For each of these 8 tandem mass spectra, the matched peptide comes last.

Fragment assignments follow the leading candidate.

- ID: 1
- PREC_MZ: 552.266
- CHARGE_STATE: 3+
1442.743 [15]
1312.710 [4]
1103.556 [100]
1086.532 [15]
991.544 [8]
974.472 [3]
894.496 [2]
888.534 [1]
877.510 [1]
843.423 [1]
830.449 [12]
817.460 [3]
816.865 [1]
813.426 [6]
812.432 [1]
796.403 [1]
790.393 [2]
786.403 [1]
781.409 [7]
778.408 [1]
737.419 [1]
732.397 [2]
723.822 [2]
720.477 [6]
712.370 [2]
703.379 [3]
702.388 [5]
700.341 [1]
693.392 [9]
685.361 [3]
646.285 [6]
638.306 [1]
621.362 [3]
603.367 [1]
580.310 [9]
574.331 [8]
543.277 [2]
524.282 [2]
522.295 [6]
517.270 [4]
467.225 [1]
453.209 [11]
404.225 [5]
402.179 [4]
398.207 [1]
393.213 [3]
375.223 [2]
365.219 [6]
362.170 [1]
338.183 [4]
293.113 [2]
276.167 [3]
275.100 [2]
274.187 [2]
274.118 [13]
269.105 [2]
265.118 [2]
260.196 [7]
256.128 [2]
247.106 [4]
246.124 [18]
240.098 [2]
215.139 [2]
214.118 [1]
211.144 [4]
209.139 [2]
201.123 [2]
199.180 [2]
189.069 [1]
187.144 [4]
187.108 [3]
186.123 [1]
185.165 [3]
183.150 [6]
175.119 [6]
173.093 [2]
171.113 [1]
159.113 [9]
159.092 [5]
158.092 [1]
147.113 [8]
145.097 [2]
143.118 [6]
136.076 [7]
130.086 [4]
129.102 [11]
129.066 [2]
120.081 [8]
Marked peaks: 147.113 is y1 +K, 260.196 is y2 +I, 375.223 is y3 +D, 522.295 is y4 +F, 621.362 is y5 +V, 646.285 is b5, 129.102 is y1-H2O, 130.086 is y1-NH3, 732.397 is y6-NH3, 120.081 is imm F
Best candidate: KMEQEMEQVFDIK
Estimated confidence: good, 90%
Protein's organism: Nematostella vectensis; Precursor neutral mass: 1653.776 Da

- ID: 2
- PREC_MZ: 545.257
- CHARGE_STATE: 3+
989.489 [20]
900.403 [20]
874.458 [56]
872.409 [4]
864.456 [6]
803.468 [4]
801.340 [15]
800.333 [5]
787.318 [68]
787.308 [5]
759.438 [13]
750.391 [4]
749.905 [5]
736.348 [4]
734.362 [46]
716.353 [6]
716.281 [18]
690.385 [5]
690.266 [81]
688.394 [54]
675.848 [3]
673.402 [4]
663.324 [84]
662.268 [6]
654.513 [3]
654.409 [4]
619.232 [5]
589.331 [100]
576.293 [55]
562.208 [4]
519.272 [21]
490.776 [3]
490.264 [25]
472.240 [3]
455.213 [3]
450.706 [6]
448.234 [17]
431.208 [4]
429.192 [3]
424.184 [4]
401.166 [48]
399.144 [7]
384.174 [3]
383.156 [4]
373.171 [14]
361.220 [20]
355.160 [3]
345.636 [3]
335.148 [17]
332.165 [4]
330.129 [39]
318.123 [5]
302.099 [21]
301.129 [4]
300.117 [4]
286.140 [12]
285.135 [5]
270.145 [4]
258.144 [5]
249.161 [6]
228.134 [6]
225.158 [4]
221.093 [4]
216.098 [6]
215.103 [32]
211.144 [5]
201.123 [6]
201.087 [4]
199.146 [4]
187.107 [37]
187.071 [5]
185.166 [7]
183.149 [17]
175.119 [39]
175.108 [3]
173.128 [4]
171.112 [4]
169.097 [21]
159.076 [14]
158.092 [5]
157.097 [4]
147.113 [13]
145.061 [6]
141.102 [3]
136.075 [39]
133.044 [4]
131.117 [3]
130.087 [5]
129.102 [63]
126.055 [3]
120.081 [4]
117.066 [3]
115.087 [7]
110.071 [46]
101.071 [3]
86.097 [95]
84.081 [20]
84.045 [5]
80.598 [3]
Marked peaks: 175.119 is y1 +R, 335.148 is y2 +C[Carbamidomethyl], 448.234 is y3 +L, 519.272 is y4 +A, 576.293 is y5 +G, 663.324 is y6 +S, 332.165 is y6^2, 734.362 is y7 +A, 399.144 is b3 +C[Carbamidomethyl]TH, 562.208 is b4 +Y, 619.232 is b5 +G, 690.266 is b6 +A, 345.636 is b6^2, 787.318 is b7 +P, 900.403 is b8 +L, 450.706 is b8^2, 158.092 is y1-NH3, 318.123 is y2-NH3, 431.208 is y3-NH3, 716.353 is y7-H2O, 133.044 is a1, 662.268 is a6, 872.409 is a8, 117.066 is internal SG-CO, 141.102 is internal AP-CO, 145.061 is internal SG, 159.076 is internal AS, 169.097 is internal AP, 183.149 is internal PL-CO, 211.144 is internal PL, 216.098 is internal ASG, 221.093 is internal YG, 301.129 is internal HY, 429.192 is internal HYGA, 86.097 is imm L/I, 110.071 is imm H, 136.075 is imm Y
Best candidate: C[Carbamidomethyl]THYGAPLASGALC[Carbamidomethyl]R
Estimated confidence: firm, 99%
Protein's organism: Nematostella vectensis; Precursor neutral mass: 1632.749 Da

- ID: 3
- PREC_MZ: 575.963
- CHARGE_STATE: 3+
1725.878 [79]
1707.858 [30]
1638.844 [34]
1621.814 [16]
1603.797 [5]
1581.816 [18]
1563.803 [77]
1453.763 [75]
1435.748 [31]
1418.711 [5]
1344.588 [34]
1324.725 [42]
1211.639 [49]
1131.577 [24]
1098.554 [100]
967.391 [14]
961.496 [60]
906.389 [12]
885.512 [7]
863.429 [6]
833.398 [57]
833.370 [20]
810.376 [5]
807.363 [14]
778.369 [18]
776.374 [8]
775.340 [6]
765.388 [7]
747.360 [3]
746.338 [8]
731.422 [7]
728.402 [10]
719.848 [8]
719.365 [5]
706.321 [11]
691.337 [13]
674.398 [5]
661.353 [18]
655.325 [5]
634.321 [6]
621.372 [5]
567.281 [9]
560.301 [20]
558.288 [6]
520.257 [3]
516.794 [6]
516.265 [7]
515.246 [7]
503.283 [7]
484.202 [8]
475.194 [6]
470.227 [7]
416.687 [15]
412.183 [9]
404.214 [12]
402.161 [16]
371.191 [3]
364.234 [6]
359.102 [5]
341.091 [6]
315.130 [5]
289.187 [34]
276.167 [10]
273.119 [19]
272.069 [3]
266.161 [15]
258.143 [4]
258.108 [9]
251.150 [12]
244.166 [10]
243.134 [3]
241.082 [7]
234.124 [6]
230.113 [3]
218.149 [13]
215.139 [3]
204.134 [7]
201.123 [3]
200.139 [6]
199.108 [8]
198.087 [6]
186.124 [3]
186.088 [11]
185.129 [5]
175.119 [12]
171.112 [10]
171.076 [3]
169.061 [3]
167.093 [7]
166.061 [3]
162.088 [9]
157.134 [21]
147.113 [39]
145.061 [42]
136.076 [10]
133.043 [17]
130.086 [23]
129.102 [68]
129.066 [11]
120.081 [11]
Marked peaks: 147.113 is y1 +K, 218.149 is y2 +A, 289.187 is y3 +A, 404.214 is y4 +D, 503.283 is y5 +V, 661.353 is y7 +SA, 776.374 is y8 +D, 833.398 is y9 +G, 961.496 is y10 +K, 1098.554 is y11 +H, 1211.639 is y12 +I, 1324.725 is y13 +I, 1453.763 is y14 +E, 1581.816 is y15 +Q, 1638.844 is y16 +G, 145.061 is b2 +SG, 273.119 is b3 +Q, 402.161 is b4 +E, 515.246 is b5 +I, 765.388 is b7 +IH, 129.102 is y1-H2O, 130.086 is y1-NH3, 200.139 is y2-H2O, 201.123 is y2-NH3, 1435.748 is y14-H2O, 1563.803 is y15-H2O, 1621.814 is y16-NH3, 1725.878 is prec, 171.112 is internal AV, 186.088 is internal GQ, 186.124 is internal KG, 215.139 is internal EI-CO, 230.113 is internal QE-CO, 243.134 is internal EI, 251.150 is internal IH, 258.108 is internal QE, 258.143 is internal SAV, 266.161 is internal HK, 315.130 is internal GQE, 364.234 is internal IIH, 371.191 is internal QEI
Best candidate: SGQEIIHKGDSAVDAAK
Estimated confidence: firm, 99%
Protein's organism: Nematostella vectensis; Precursor neutral mass: 1724.867 Da

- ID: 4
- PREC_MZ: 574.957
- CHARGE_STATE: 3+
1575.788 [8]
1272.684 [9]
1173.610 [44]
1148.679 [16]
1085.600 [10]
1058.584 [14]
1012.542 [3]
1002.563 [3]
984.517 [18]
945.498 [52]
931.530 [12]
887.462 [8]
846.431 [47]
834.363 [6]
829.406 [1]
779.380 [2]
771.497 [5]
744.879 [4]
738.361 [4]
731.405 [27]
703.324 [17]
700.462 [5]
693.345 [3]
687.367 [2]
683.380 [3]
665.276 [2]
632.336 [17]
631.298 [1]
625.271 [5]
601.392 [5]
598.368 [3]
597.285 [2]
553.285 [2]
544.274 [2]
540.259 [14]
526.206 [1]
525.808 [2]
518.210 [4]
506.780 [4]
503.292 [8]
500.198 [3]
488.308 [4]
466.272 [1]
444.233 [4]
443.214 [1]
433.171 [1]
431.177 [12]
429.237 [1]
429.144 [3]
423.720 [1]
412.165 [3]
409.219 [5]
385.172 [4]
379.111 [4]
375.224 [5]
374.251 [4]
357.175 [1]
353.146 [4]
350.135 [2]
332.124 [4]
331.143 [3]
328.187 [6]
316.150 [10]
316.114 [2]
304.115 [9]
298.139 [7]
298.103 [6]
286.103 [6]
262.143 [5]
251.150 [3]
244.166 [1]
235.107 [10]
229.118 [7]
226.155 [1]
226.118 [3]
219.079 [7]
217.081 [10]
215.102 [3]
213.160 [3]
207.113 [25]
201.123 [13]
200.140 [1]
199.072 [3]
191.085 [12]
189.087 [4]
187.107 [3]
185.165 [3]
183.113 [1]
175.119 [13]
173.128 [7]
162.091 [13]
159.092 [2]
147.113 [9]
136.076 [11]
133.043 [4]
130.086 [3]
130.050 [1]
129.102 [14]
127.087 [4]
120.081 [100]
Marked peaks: 175.119 is y1 +R, 374.251 is y3 +AK, 503.292 is y4 +E, 632.336 is y5 +E, 731.405 is y6 +V, 846.431 is y7 +D, 423.720 is y7^2, 945.498 is y8 +V, 1058.584 is y9 +I, 1173.610 is y10 +D, 1272.684 is y11 +V, 687.367 is y12^2 +T, 744.879 is y13^2 +D, 1575.788 is y14 +S, 235.107 is b2 +FS, 350.135 is b3 +D, 665.276 is b6 +TVD, 829.406 is y7-NH3, 332.124 is b3-H2O, 433.171 is b4-H2O, 207.113 is a2, 173.128 is internal TV-CO, 183.113 is internal TV-H2O, 185.165 is internal IV-CO, 187.107 is internal VD-CO, 189.087 is internal DT-CO, 199.072 is internal DT-H2O, 200.140 is internal AK, 201.123 is internal TV, 213.160 is internal IV, 215.102 is internal VD, 217.081 is internal DT, 229.118 is internal DI, 286.103 is internal SDT-H2O, 298.139 is internal DTV-H2O, 304.115 is internal SDT, 316.150 is internal DTV, 328.187 is internal VDI, 429.237 is internal TVDI, 431.177 is internal DTVD, 443.214 is internal DIVD, 120.081 is imm F
Best candidate: FSDTVDIVDVEEAKR
Estimated confidence: firm, 99%
Protein's organism: Nematostella vectensis; Precursor neutral mass: 1721.849 Da

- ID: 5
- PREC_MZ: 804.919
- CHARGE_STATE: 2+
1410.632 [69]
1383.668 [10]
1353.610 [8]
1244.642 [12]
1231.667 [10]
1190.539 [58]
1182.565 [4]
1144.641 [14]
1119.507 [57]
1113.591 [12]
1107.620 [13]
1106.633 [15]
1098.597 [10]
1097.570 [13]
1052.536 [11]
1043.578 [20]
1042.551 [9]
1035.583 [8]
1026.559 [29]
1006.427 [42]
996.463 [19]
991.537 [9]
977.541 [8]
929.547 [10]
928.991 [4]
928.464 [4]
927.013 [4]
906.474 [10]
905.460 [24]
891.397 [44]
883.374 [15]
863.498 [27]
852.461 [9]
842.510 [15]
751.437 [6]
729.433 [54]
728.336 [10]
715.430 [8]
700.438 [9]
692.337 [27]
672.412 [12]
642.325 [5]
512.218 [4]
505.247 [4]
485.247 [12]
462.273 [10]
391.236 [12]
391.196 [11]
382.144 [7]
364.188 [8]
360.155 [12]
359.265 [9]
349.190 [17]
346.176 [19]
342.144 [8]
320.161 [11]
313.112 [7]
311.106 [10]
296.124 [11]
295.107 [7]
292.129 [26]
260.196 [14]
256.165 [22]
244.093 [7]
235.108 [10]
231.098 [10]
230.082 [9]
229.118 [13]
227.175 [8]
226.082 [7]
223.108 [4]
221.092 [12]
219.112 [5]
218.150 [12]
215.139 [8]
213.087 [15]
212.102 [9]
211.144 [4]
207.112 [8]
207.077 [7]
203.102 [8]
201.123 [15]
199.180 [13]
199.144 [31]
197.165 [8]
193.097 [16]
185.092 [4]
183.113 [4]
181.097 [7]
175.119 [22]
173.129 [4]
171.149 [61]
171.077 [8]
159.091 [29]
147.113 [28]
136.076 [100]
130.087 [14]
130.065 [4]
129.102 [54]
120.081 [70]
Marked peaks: 147.113 is y1 +K, 218.150 is y2 +A, 349.190 is y3 +M, 462.273 is y4 +L, 672.412 is y6 +PL, 729.433 is y7 +G, 842.510 is y8 +I, 929.547 is y9 +S, 1144.641 is y11 +TN, 1231.667 is y12 +S, 231.098 is b2 +ET, 129.102 is y1-H2O, 130.087 is y1-NH3, 201.123 is y2-NH3, 1026.559 is y10-NH3, 213.087 is b2-H2O, 360.155 is b3-H2O, 203.102 is a2, 120.081 is imm F
Best candidate: ETFSTNSIGPLLMAK
Estimated confidence: firm, 99%
Protein's organism: Nematostella vectensis; Precursor neutral mass: 1607.823 Da

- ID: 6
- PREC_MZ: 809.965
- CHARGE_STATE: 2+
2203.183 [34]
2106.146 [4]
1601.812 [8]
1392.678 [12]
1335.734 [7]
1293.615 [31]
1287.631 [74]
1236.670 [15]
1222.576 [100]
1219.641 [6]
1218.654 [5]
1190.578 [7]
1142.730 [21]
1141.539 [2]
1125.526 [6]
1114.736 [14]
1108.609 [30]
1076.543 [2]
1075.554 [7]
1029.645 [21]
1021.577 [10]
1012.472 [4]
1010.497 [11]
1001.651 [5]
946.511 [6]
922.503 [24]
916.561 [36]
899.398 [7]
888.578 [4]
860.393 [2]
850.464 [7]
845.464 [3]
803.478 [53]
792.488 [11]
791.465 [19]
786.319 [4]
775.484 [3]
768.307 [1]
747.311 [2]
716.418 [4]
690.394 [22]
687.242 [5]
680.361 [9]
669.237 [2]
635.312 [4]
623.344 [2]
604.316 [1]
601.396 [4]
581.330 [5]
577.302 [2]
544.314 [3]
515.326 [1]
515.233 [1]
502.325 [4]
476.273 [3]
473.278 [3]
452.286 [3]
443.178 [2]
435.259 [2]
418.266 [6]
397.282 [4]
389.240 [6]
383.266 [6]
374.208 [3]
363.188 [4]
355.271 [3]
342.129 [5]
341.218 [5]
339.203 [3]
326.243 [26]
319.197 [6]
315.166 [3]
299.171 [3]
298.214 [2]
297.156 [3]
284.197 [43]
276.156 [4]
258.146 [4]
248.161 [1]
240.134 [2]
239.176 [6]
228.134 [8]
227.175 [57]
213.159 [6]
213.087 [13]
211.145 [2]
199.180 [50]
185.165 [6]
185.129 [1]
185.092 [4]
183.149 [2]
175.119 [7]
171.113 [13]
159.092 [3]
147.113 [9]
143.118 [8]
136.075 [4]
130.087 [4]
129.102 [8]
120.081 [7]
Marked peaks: 147.113 is y1 +K, 248.161 is y2 +T, 319.197 is y3 +A, 418.266 is y4 +V, 581.330 is y5 +Y, 791.465 is y7 +PL, 922.503 is y8 +M, 1021.577 is y9 +V, 1108.609 is y10 +S, 1236.670 is y11 +Q, 1335.734 is y12 +V, 171.113 is b2 +GI, 284.197 is b3 +I, 383.266 is b4 +V, 129.102 is y1-H2O, 130.087 is y1-NH3, 1218.654 is y11-H2O, 1219.641 is y11-NH3, 143.118 is a2, 355.271 is a4, 297.156 is internal VQS-H2O, 315.166 is internal VQS, 326.243 is internal IIV, 341.218 is internal IVQ, 374.208 is internal PLY, 473.278 is internal PLYV, 544.314 is internal PLYVA, 136.075 is imm Y
Best candidate: GIIVQSVMPLYVATK
Estimated confidence: firm, 99%
Protein's organism: Nematostella vectensis; Precursor neutral mass: 1617.915 Da

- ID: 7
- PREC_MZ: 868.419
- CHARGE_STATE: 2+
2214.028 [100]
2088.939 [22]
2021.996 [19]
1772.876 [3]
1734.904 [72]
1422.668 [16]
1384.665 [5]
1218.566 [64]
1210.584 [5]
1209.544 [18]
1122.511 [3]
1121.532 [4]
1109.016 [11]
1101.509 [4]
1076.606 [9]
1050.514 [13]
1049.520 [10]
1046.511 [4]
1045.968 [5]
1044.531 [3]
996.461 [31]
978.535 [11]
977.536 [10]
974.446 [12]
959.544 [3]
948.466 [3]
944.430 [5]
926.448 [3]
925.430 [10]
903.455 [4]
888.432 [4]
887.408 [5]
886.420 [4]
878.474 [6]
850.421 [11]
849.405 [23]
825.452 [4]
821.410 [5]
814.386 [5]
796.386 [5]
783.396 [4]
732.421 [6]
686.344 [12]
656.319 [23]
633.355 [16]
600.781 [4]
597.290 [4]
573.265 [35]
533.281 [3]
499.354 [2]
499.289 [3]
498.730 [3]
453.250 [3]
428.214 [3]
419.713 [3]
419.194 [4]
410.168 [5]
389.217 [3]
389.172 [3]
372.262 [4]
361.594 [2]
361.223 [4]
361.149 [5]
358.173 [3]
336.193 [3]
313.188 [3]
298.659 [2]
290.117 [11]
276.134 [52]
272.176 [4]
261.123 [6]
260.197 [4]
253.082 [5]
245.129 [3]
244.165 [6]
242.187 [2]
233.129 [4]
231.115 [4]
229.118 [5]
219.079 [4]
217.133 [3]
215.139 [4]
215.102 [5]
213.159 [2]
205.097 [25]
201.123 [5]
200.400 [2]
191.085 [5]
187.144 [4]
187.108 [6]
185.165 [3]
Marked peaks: 573.265 is y5, 686.344 is y6 +L, 849.405 is y7 +Y, 948.466 is y8 +V, 1049.520 is y9 +T, 1209.544 is y10 +C[Carbamidomethyl], 1422.668 is y13 +GGV, 215.102 is b2 +DV, 428.214 is b5 +VGG, 187.108 is a2, 1050.514 is y9 M+1
Best candidate: DVVGGVC[Carbamidomethyl]TVYLPDEGR
Estimated confidence: good, 90%
Protein's organism: Nematostella vectensis; Precursor neutral mass: 1734.823 Da

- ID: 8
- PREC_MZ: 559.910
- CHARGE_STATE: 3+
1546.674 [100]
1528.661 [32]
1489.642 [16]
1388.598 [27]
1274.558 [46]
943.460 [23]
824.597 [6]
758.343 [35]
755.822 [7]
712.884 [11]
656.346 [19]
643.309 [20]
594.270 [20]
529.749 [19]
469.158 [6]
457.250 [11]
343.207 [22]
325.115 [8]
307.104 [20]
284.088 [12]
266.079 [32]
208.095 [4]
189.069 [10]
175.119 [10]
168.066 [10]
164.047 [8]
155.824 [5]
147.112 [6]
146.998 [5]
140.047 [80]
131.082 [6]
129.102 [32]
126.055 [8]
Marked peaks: 175.119 is y1 +R, 343.207 is y3 +PA, 457.250 is y4 +N, 643.309 is y6 +GE, 758.343 is y7 +D, 943.460 is y9 +GK, 529.749 is y10^2 +D, 594.270 is y11^2 +E, 1274.558 is y12 +S, 1388.598 is y13 +N, 1489.642 is y14 +T, 1546.674 is y15 +G, 189.069 is b2 +MG, 1528.661 is y15-H2O
Best candidate: MGTNSEDGKDGENPAR
Estimated confidence: firm, 99%
Protein's organism: Nematostella vectensis; Precursor neutral mass: 1676.708 Da

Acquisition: The sample comes from Nematostella vectensis. The digestion used trypsin. The instrument used was Q Exactive. These are deconvoluted peaks, so an ion of higher charge, the precursor included, can appear at its 1+ m/z.